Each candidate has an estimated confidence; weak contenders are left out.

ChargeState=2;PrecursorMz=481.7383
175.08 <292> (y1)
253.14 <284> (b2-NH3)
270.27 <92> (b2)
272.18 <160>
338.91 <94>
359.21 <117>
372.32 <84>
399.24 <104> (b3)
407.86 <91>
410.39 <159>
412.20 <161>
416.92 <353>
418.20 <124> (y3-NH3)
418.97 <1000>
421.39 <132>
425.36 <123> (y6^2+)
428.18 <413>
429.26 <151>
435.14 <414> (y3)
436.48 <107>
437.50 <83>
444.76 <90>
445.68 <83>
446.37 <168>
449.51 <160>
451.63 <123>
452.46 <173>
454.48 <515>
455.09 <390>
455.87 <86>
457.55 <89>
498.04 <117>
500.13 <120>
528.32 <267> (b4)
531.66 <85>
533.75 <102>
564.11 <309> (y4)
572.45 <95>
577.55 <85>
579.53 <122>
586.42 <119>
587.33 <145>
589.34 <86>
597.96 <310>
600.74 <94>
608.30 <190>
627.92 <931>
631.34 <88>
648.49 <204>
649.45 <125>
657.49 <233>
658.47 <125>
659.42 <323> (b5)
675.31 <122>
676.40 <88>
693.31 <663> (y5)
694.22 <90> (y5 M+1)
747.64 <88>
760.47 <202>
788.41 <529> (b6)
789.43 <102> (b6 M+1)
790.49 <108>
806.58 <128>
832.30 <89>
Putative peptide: LREEMER
Match confidence: very likely
Modified residues: none
Molecular formula: C38H67N13O14S
Calculated monoisotopic mass: 961.4651 Da
Error: -3.2 ppm
Intensity explained: 29%
Bonds covered: 6 of 6
Measured neutral mass: 961.462 Da

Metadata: Organisms in this study: Mus musculus and Rattus norvegicus. Recorded for this sample: method: Orbitrap Elite, nanoLC-MS/MS, CID top-10, positive; genotype: Noelin-1/2/3 triple knockout; treatment: affinity purification with anti-GluA1-4 antibody mix. Digestion was done with trypsin. Fragmentation by CID. MS2 resolution: low (0.5 m/z tolerance).